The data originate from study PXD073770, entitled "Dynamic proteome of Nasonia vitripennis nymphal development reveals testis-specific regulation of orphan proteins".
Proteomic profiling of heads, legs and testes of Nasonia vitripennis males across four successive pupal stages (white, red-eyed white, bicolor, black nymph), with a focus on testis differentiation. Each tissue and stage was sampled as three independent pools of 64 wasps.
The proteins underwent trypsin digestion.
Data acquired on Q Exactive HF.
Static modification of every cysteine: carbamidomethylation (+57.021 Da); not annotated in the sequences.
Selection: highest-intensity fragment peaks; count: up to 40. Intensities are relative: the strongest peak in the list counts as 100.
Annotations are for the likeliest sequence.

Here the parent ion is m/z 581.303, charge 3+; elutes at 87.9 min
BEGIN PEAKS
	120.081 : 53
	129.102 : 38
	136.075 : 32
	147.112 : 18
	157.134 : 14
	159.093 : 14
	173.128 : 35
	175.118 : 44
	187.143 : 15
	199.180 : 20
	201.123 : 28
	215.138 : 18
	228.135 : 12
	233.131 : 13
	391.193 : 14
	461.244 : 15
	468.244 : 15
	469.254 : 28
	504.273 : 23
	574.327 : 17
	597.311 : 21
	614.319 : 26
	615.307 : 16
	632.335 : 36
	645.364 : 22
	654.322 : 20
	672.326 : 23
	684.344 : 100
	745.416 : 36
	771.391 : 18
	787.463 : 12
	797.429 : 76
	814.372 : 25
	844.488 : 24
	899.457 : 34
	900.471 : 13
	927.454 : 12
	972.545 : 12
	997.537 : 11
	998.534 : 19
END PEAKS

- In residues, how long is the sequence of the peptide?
  Number of residues: 15.

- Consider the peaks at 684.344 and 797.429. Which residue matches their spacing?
  Measured gap 113.085 versus residue mass 113.084: a match to leucine or isoleucine (L/I).

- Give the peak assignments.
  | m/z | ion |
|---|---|
| 120.081 | imm F |
| 173.128 | internal-SI-CO |
| 175.118 | y(1) |
| 201.123 | internal-SI |
| 468.244 | b(5)-H2O |
| 469.254 | y(3) |
| 597.311 | y(4) |
| 614.319 | b(6) |
| 684.344 | y(5) |
| 797.429 | y(6) |
| 814.372 | b(8)-H2O |
| 927.454 | b(9)-H2O |
| 997.537 | y(8) |

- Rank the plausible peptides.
  SPTSIQMSIISQFFR, secure, 99%

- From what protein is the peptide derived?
  Thioredoxin domain-containing protein (100122126, A0A7M7G729), residues 140 to 154.

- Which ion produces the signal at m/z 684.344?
  It is y(5) at m/z 684.344: the last 5 residues (SQFFR), charge 1+.